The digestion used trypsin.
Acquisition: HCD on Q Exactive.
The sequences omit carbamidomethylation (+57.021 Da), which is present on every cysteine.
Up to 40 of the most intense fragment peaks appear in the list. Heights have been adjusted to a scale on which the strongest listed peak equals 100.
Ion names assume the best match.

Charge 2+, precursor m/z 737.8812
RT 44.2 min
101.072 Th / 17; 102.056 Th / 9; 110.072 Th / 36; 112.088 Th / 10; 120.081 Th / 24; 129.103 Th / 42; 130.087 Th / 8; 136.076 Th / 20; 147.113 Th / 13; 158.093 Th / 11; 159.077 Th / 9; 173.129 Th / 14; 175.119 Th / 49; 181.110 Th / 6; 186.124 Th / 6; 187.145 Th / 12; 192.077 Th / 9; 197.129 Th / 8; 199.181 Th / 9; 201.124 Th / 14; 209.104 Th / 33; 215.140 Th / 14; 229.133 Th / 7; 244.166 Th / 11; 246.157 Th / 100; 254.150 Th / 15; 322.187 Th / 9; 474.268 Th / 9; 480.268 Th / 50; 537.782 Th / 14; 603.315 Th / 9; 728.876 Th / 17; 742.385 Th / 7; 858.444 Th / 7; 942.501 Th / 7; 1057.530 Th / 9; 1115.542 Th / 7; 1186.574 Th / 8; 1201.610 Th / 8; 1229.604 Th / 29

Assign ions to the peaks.
Imm-E (102.056); Imm-R-NH3 (112.088); y1-NH3 (158.093); b2 (159.077); SL-CO internal (173.129); y1 (175.119); SL internal (201.124); y2-NH3 (229.133); a3 (244.166); y2 (246.157); b3-H2O (254.150); y4 (474.268); y8^2 (480.268); y9^2 (537.782); y5 (603.315); prec-H2O^2 (728.876); y6-NH3 (742.385); y8-NH3 (942.501); y9-NH3 (1057.530); y10-NH3 (1186.574); a11 (1201.610); b11 (1229.604)

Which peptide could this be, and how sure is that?
  ASLEN(deam)SLREVEAR (prob. 0.99)

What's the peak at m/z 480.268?
At m/z 480.268: y8^2, corresponding to the last 8 residues (SLREVEAR), charge 2+.

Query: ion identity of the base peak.
The ion at m/z 246.157 is y2, corresponding to the last 2 residues (AR), charge 1+.

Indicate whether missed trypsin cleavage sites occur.
1 left uncut: after R8.